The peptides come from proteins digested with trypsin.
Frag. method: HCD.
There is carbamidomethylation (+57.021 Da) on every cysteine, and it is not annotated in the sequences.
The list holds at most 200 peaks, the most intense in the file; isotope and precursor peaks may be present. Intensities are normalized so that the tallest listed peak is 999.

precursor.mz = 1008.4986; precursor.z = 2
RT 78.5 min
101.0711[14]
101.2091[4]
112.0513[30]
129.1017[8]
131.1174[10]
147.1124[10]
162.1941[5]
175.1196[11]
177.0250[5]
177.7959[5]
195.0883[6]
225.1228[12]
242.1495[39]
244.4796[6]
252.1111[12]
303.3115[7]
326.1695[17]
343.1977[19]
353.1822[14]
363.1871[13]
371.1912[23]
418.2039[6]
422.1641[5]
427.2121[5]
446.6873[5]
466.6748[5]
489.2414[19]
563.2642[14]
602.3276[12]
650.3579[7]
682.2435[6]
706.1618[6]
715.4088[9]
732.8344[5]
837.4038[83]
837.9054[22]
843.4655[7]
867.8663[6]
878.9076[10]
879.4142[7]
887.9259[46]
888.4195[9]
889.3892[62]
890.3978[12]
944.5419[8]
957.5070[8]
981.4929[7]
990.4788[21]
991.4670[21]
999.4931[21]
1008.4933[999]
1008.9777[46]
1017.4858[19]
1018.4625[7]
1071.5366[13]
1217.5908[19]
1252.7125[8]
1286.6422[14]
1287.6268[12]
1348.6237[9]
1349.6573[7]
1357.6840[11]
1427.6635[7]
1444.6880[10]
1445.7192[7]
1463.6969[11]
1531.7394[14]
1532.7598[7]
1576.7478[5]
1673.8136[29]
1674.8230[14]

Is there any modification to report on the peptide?
No, there is none to report.

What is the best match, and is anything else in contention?
LQTPIDMSLKPNDAESEK
Assignment confidence: near certain, 99%

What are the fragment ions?
immonium Q = 101.0711; y1-H2O = 129.1017; y1 = 147.1124; b2-NH3 = 225.1228; b2 = 242.1495; b3-NH3 = 326.1695; b3 = 343.1977; y3 = 363.1871; y5 = 563.2642; b6-H2O = 650.3579; y15²⁺ = 837.4038; y15²⁺+i = 837.9054; y16²⁺ = 887.9259; y16²⁺+i = 888.4195; y8 = 889.3892; y8+i = 890.3978; b9-H2O = 981.4929; prec-H2O²⁺ = 999.4931; prec²⁺ = 1008.4933; y9 = 1017.4858; y11 = 1217.5908; y12 = 1348.6237; y14 = 1576.7478; y15 = 1673.8136; y15+i = 1674.8230